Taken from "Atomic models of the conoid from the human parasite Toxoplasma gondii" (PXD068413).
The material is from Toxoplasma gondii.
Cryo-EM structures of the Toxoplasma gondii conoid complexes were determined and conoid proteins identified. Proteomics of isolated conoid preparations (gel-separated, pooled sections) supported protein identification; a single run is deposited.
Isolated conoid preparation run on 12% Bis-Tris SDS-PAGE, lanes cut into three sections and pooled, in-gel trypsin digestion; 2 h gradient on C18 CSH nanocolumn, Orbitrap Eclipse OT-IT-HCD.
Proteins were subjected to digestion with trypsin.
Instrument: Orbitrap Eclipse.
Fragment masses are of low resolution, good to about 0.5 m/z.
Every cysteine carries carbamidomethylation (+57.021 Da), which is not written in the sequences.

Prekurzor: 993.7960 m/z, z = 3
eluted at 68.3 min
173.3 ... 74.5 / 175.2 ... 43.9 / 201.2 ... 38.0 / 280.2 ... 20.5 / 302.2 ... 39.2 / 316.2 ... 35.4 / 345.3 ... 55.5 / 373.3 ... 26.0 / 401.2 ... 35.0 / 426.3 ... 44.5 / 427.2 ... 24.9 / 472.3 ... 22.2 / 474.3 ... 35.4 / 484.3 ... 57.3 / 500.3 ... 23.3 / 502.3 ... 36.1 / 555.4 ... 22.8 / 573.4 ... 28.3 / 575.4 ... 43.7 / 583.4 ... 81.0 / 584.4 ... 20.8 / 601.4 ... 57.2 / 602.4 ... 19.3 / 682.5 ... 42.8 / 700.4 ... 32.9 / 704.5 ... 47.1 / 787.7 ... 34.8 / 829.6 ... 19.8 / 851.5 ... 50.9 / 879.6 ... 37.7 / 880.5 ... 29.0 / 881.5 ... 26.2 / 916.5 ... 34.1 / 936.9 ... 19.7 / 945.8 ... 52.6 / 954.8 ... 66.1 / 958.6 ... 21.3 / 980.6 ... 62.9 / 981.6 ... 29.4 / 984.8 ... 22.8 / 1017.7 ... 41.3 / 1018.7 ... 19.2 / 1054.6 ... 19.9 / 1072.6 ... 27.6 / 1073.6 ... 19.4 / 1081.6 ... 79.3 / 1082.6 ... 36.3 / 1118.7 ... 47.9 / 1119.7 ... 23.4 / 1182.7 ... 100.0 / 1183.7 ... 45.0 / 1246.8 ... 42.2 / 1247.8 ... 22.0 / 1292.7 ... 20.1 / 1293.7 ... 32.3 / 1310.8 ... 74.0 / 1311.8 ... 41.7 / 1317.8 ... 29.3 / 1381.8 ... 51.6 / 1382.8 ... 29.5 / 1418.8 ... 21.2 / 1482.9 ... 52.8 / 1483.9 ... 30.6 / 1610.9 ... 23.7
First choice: TVDEGVVEENPSLQTAQTTEM[+15.9949]ETEGLR, probability 0.99
Molecular formula: C121H199N33O52S
Calculated mass: 2978.3663 Da
Cleavages seen: 21 of 26
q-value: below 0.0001
Protein: Uncharacterized protein (TGME49_259630, S8GC95)
Species: Toxoplasma gondii
Neutral mass: 2978.366 Da
Labelled peaks:
a2: 173.3
y1: 175.2
b2: 201.2
b3: 316.2
y3: 345.3
y7²⁺: 426.3
y4: 474.3
b5-H2O: 484.3
b5: 502.3
a6: 573.4
y5: 575.4
b6-H2O: 583.4
b6-H2O iso1: 584.4
b6: 601.4
b6 iso1: 602.4
b7-H2O: 682.5
b7: 700.4
y6: 704.5
b8: 829.6
y7: 851.5
y17²⁺: 954.8
b9: 958.6
y8: 980.6
y8 iso1: 981.6
b10-H2O: 1054.6
b10: 1072.6
b10 iso1: 1073.6
y9: 1081.6
y9 iso1: 1082.6
y10: 1182.7
y10 iso1: 1183.7
y11-H2O: 1292.7
y11: 1310.8
y11 iso1: 1311.8
y12: 1381.8
y12 iso1: 1382.8
y13: 1482.9
y13 iso1: 1483.9
y14: 1610.9